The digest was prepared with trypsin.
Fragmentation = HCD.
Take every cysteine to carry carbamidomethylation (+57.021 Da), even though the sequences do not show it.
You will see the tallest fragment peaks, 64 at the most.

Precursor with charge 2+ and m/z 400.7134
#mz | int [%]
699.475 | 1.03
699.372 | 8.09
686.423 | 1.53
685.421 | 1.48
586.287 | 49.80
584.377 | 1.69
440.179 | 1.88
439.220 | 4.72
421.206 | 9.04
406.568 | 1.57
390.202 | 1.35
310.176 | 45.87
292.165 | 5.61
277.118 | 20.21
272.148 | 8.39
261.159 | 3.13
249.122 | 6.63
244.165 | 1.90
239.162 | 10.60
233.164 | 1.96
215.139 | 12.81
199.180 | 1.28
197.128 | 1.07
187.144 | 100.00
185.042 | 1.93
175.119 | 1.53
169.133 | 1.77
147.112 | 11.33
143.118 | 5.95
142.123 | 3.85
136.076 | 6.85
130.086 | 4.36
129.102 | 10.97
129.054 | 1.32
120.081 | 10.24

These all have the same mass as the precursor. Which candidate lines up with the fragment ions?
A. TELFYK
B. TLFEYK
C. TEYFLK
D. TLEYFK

B - TLFEYK.

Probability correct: 99%
Ions assigned: 120.081 is F immonium, 129.102 is y1-H2O, 130.086 is y1-NH3, 136.076 is Y immonium, 147.112 is y1, 187.144 is a2, 197.128 is b2-H2O, 215.139 is b2, 233.164 is int LF-CO, 249.122 is int FE-CO, 261.159 is int LF, 277.118 is int FE, 292.165 is y2-H2O, 310.176 is y2, 390.202 is int LFE, 421.206 is y3-H2O, 439.220 is y3, 440.179 is int FEY, 586.287 is y4, 699.372 is y5